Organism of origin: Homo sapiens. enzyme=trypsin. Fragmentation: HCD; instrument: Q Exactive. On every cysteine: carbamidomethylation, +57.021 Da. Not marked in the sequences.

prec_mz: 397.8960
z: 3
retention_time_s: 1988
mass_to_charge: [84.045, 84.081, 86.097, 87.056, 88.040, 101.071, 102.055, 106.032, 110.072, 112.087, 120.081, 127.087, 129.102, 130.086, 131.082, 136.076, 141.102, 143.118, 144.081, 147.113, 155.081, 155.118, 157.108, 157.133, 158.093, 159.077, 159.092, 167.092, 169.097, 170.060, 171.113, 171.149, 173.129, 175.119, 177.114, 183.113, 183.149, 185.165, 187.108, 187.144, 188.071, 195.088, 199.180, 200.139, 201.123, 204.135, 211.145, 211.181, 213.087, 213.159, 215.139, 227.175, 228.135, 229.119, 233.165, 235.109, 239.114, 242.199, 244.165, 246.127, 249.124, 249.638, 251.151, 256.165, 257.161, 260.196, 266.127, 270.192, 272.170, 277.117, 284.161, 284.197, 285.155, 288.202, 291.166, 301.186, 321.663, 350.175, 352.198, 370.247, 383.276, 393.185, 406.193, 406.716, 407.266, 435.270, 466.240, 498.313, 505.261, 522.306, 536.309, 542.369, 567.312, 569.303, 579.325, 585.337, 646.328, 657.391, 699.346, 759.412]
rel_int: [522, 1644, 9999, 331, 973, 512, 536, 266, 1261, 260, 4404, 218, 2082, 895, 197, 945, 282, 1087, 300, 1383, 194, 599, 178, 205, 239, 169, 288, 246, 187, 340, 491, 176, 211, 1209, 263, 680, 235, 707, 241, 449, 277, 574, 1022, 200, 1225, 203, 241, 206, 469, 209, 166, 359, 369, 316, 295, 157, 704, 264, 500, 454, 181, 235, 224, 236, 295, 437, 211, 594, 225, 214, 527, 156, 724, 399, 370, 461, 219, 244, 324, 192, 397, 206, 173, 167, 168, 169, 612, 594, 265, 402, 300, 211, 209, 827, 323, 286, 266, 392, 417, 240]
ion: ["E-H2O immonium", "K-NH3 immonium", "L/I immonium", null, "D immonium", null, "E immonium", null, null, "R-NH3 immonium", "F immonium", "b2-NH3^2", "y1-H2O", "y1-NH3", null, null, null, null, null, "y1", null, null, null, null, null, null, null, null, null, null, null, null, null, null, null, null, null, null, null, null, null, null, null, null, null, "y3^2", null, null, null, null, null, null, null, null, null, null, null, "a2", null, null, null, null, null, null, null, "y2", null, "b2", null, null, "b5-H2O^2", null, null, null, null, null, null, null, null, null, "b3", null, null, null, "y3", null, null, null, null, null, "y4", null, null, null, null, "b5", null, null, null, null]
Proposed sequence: RILDSAEFIK, high
Calculated monoisotopic mass: 1190.6659 Da; Mass error: +0.2 ppm; Intensity explained: 46%; Measured neutral mass: 1190.666 Da; Order not shown by the fragments: R1-I2, D4-S5